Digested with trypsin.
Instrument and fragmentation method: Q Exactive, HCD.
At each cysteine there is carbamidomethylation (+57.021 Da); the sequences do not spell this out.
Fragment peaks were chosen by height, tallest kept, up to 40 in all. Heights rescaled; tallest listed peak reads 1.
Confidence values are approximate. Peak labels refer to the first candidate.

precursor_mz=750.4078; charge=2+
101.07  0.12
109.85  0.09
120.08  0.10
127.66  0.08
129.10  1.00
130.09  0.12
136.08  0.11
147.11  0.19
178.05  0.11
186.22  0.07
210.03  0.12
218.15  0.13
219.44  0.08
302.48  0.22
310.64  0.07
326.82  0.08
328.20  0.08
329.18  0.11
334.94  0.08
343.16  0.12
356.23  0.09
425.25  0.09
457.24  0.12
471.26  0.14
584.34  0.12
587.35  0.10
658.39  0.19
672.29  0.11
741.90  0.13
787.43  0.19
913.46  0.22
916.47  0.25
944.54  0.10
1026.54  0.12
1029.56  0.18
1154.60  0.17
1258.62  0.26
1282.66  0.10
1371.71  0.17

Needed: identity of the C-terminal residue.
K, that is, lysine.

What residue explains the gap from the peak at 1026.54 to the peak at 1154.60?
Peak-to-peak difference 128.06; matches glutamine (Q), residue mass 128.06.

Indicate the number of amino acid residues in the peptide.
Length: 13 residues.

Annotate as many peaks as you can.
y1 = 147.11, y2 = 218.15, y5 = 587.35, y6 = 658.39, y7 = 787.43, y8 = 916.47, y9 = 1029.56, y11 = 1258.62, y12 = 1371.71, b3 = 356.23, b4 = 471.26, b5 = 584.34, b8 = 913.46, b9 = 1026.54, b10 = 1154.60, b11 = 1282.66, y1-18 = 129.10, y1-17 = 130.09, y3-18 = 328.20, y3-17 = 329.18, y4-17 = 457.24, precursor-17^2 = 741.90, int LND = 343.16, imm(Q) = 101.07

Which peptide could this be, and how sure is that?
#1 KLNDLEEALQQAK	99%

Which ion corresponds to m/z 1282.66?
Peak m/z 1282.66 -> b11: the first 11 residues (KLNDLEEALQQ), charge 1+.

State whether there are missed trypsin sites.
1 found, after K1.

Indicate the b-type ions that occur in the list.
b3, b4, b5, b8, b9, b10 and b11.